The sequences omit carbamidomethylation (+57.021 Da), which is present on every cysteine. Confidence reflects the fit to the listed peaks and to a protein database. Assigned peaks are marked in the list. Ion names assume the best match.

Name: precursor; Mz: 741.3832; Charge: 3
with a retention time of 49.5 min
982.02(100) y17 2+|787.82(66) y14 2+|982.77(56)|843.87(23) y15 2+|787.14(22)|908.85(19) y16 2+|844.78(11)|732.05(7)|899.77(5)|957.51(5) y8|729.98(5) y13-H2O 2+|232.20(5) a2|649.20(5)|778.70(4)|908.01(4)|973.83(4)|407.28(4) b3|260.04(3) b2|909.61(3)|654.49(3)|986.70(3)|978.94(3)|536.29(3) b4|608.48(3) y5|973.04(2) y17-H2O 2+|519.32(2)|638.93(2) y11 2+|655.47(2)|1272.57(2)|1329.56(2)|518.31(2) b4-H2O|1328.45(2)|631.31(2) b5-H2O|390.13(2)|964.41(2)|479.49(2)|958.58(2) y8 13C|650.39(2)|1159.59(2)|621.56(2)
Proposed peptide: CVFELPAENAK[Label:13C(6)]PHDVEINK[Label:13C(6)] [90%]
Monoisotopic mass: 2221.1240 Da
Mass error: +1.7 ppm
Share of listed intensity explained: 62%
Bonds covered: 7 of 18
Source protein: Vesicle-associated membrane protein-associated protein B (Vapb, Q9QY76)
Location: 121-139

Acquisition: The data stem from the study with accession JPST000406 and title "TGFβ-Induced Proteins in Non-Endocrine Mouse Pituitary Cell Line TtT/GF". Material from Mus musculus was analysed. Cleaved with trypsin. MS/MS acquired on LTQ Orbitrap. Fragment tolerance: 0.5 m/z.